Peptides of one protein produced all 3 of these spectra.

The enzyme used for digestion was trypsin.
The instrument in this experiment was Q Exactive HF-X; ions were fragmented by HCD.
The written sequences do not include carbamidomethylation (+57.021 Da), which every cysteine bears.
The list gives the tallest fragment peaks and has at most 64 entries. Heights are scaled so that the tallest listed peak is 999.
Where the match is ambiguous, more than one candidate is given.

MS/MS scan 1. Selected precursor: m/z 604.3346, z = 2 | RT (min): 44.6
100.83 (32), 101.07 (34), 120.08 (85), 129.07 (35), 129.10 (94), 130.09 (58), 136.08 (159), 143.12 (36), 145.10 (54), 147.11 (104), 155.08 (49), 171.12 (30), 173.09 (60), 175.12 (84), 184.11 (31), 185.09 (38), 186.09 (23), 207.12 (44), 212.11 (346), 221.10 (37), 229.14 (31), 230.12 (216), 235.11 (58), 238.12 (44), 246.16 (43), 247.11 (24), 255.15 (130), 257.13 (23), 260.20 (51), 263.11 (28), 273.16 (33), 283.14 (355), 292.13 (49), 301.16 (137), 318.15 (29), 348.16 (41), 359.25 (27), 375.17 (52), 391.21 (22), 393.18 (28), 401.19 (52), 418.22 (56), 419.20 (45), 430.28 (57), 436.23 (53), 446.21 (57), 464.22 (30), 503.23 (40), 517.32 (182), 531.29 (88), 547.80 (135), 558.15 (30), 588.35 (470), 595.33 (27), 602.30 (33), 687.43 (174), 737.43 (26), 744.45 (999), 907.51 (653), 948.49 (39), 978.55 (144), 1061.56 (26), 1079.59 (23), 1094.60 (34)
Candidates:
1) GATAYGVASALAR, very strong
Fragment assignments:
ion	m/z
a2	101.07
b2	129.07
Y immonium	136.08
int. VA-CO	143.12
int. AT-CO	145.10
int. AT-H2O	155.08
int. VA	171.12
int. AT	173.09
y1	175.12
int. AY-CO	207.12
b3-H2O	212.11
int. YG	221.10
y2-NH3	229.14
b3	230.12
int. AY	235.11
y2	246.16
a4	273.16
b4-H2O	283.14
int. AYG	292.13
b4	301.16
y3	359.25
int. AYGV	391.21
int. TAYG	393.18
y4	430.28
a5	436.23
b5-H2O	446.21
b5	464.22
b6-H2O	503.23
y5	517.32
y6	588.35
parent-H2O^2+	595.33
b7-H2O	602.30
y7	687.43
y8	744.45
y9	907.51
y10	978.55
y11	1079.59

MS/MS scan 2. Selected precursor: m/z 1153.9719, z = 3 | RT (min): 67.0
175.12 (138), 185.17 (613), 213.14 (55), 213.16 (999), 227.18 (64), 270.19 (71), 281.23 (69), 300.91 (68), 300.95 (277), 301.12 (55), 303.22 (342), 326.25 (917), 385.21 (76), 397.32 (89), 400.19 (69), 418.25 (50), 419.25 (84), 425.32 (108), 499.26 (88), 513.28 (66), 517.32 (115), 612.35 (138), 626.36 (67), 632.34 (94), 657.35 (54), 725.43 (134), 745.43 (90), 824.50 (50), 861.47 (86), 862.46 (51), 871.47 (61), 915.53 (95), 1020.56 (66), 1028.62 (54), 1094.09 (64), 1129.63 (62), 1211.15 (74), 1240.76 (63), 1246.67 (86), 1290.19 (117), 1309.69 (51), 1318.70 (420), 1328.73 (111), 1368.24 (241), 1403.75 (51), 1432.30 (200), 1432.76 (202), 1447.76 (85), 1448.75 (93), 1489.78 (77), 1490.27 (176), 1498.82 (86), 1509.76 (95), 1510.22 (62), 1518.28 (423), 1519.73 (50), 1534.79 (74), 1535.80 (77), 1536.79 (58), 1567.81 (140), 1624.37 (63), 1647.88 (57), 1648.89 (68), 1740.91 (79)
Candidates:
1) VILVGDGAVGSAYAFSLVNQGIGNELGIIDVDKR, very strong
Fragment assignments:
ion	m/z
y1	175.12
a2	185.17
b2	213.16
int. IL	227.18
int. LVG	270.19
int. GNE	301.12
y2	303.22
b3	326.25
int. LVGD	385.21
a4	397.32
y3	418.25
b4	425.32
y4	517.32
y5	632.34
b8	725.43
y6	745.43
b9	824.50
y16-NH3^2+	862.46
y8	915.53
y19^2+	1020.56
y9	1028.62
y20^2+	1094.09
y21^2+	1129.63
y22^2+	1211.15
y23^2+	1246.67
y24^2+	1290.19
y25-H2O^2+	1309.69
y25^2+	1318.70
y12	1328.73
y26^2+	1368.24
y27^2+	1403.75
y29^2+	1489.78
y29^2+ iso1	1490.27
y14	1498.82
y30-NH3^2+	1509.76
y30^2+	1518.28
y31^2+	1567.81
y32^2+	1624.37
y16	1740.91

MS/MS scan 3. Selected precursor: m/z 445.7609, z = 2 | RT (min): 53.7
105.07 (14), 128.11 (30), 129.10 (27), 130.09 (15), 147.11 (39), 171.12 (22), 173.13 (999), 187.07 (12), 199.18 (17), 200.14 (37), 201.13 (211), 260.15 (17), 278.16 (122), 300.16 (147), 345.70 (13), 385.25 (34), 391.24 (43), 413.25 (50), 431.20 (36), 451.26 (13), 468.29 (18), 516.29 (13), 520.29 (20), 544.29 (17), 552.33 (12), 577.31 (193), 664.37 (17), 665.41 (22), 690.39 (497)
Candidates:
1) SILGEIMK, very strong
Fragment assignments:
ion	m/z
y1-H2O	129.10
y1-NH3	130.09
y1	147.11
int. LG	171.12
a2	173.13
int. GE	187.07
b2	201.13
y2-H2O	260.15
y2	278.16
int. LGE	300.16
y6^2+	345.70
y3	391.24
int. ILGE	413.25
int. GEIM	431.20
y4	520.29
y5	577.31
y6	690.39

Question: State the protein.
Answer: L-lactate dehydrogenase (ldh, A0A2X0QQL6, Brochothrix thermosphacta).

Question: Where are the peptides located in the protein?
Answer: VILVGDGAVGSAYAFSLVNQGIGNELGIIDVDKR (11-44), SILGEIMK (106-113), GATAYGVASALAR (229-241).

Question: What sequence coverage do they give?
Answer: Sequence coverage is 17% (55 of 321 residues).